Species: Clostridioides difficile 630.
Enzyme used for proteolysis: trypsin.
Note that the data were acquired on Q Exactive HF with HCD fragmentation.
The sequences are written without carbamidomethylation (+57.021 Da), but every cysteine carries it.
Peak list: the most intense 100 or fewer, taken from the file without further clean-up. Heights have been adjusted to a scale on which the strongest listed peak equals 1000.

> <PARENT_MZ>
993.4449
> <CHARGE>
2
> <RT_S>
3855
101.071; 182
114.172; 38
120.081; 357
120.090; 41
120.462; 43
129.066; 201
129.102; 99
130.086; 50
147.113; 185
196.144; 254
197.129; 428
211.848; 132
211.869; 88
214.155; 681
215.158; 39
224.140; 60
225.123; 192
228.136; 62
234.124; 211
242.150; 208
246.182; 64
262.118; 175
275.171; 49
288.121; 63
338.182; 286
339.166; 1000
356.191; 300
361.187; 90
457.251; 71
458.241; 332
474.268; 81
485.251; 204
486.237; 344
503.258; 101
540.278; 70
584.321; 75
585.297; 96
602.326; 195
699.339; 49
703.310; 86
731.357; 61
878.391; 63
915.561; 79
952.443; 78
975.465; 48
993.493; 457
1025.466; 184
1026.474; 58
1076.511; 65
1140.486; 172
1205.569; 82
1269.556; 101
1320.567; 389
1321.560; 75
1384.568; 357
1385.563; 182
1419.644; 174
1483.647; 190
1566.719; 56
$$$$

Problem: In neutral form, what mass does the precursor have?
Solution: The value is 1984.875 Da, the product of (m/z − 1.00728) and 2.

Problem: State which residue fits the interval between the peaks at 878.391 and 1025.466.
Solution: The observed gap, 147.075, agrees with the residue mass of phenylalanine (F), 147.068.

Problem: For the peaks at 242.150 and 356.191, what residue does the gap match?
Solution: gap=114.041; residue=asparagine (N); residue mass=114.043

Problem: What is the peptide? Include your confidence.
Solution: QINFVDEDFM[+15.9949]EQNNVK, probability 99%

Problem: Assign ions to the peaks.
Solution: y1 = 147.113, y2 = 246.182, y4 = 474.268, y6 = 731.357, y7 = 878.391, y8 = 1025.466, y9 = 1140.486, y10 = 1269.556, y12 = 1483.647, b2 = 242.150, b3 = 356.191, b4 = 503.258, b5 = 602.326, b11 = 1384.568, y1-H2O = 129.102, y1-NH3 = 130.086, y11-CH4SO = 1320.567, b2-H2O = 224.140, b2-NH3 = 225.123, b3-H2O = 338.182, b3-NH3 = 339.166, b4-H2O = 485.251, b4-NH3 = 486.237, b5-H2O = 584.321, b5-NH3 = 585.297, b6-H2O = 699.339, a1 = 101.071, a2 = 214.155, IN internal = 228.136, NF-CO internal = 234.124, NF internal = 262.118, NFV internal = 361.187, immonium F = 120.081, a2 iso1 = 215.158, y8 iso1 = 1026.474, y11-CH4SO iso1 = 1321.560, b11 iso1 = 1385.563

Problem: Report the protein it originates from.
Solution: Oxidoreductase, NAD/FAD binding subunit (CD630_01760, Q18CR6), residues 55 to 70.

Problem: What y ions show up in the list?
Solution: y1, y2, y4, y6, y7, y8, y9, y10 and y12.

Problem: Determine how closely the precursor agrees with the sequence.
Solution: Compared with the calculated m/z (993.4491), the error amounts to -4.2 ppm.